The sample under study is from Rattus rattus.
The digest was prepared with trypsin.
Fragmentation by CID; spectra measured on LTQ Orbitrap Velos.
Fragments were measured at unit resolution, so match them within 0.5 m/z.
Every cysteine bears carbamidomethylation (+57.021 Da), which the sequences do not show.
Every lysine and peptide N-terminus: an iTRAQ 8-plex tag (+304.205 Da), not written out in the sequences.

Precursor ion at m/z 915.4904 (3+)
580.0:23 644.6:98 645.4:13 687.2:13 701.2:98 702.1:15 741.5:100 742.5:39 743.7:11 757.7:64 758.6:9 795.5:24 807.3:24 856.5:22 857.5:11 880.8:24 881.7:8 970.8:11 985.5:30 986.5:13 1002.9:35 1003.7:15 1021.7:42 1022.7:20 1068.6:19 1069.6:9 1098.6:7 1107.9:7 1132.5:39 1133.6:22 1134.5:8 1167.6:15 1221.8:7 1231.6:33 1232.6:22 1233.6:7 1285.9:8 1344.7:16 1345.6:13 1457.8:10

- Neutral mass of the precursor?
  A neutral mass of 2743.449 Da follows from (m/z − 1.00728) × 3.

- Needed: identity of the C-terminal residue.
  Arginine, symbol R.

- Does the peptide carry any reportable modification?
  Yes. To be listed: oxidation on M12.

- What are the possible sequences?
  * NTFQLLHEILVM[Oxidation]EDPIQVER: 0.99

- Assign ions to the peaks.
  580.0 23 b7 2+
644.6 98 y5 or b8 2+
645.4 13 none
687.2 13 none
701.2 98 b9 2+
702.1 15 none
741.5 100 y6
742.5 39 y6 isotope
743.7 11 none
757.7 64 b10 2+
758.6 9 none
795.5 24 b4
807.3 24 b11 2+
856.5 22 y7
857.5 11 y7 isotope
880.8 24 b12 2+
881.7 8 none
970.8 11 none
985.5 30 y8
986.5 13 y8 isotope
1002.9 35 b14 2+
1003.7 15 none
1021.7 42 b6
1022.7 20 b6 isotope
1068.6 19 none
1069.6 9 none
1098.6 7 b16-H2O 2+
1107.9 7 b16 2+
1132.5 39 y9
1133.6 22 y9 isotope
1134.5 8 none
1167.6 15 none
1221.8 7 none
1231.6 33 y10
1232.6 22 y10 isotope
1233.6 7 none
1285.9 8 b19 2+
1344.7 16 y11
1345.6 13 y11 isotope
1457.8 10 y12

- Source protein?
  ubiquitinyl hydrolase 1 (Usp24, A0A8I6A2B7, Rattus norvegicus), residues 2468 to 2487; number of other genes with the same peptide: 2.

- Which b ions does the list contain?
  b4, b6, b7, b9, b10, b11, b12, b14, b16 and b19.

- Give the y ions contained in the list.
  y6, y7, y8, y9, y10, y11 and y12.

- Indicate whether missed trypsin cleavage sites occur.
  It has none.